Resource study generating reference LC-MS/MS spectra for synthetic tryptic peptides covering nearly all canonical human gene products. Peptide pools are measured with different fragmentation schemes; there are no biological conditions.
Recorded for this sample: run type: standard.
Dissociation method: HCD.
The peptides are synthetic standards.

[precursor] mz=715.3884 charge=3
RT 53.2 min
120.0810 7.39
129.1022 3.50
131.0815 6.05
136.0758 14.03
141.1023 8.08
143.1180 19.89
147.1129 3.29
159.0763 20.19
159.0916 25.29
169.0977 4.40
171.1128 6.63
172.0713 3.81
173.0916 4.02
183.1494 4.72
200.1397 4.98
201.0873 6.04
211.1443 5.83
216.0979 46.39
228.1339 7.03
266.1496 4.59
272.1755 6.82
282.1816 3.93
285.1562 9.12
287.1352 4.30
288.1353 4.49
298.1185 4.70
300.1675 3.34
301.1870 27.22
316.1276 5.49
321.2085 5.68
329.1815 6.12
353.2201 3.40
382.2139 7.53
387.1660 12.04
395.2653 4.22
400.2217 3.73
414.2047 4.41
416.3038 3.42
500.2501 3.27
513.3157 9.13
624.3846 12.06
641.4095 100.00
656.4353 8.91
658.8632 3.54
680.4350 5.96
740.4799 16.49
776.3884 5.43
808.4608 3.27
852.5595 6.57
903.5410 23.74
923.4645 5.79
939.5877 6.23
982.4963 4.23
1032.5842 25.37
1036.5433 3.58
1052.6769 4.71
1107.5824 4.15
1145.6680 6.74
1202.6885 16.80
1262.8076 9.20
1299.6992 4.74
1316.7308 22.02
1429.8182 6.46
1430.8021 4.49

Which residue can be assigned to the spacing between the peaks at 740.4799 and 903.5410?
The difference is 163.0611, which corresponds to tyrosine (Y), residue mass 163.0633.

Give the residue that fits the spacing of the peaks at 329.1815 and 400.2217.
Peak-to-peak difference 71.0402; matches alanine (A), residue mass 71.0371.

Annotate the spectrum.
y1 +K	147.1129
y5	641.4095
y5++	321.2085
y6 +V	740.4799
y7 +Y	903.5410
y8 +E	1032.5842
y9 +L	1145.6680
y10 +G	1202.6885
y11 +N	1316.7308
y11++	658.8632
y12 +L	1429.8182
b2 +TG	159.0763
b3 +G	216.0979
b4 +I	329.1815
b5 +A	400.2217
y1-H2O	129.1022
y3-NH3++	200.1397
y5-NH3	624.3846
y11-NH3	1299.6992
a2	131.0815
a4	301.1870
internal-GI-CO	143.1180
internal-GI	171.1128
internal-NG	172.0713
internal-AE-CO	173.0916
internal-AE	201.0873
internal-LN	228.1339
internal-LNG	285.1562
internal-EW-CO	288.1353
internal-EW-H2O	298.1185
internal-EW	316.1276
internal-AEW	387.1660
internal-IAEW	500.2501
Y immonium	136.0758
W immonium	159.0916

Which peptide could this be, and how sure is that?
TGGIAEWLNGLEYVPQRLK
Probability correct: 99%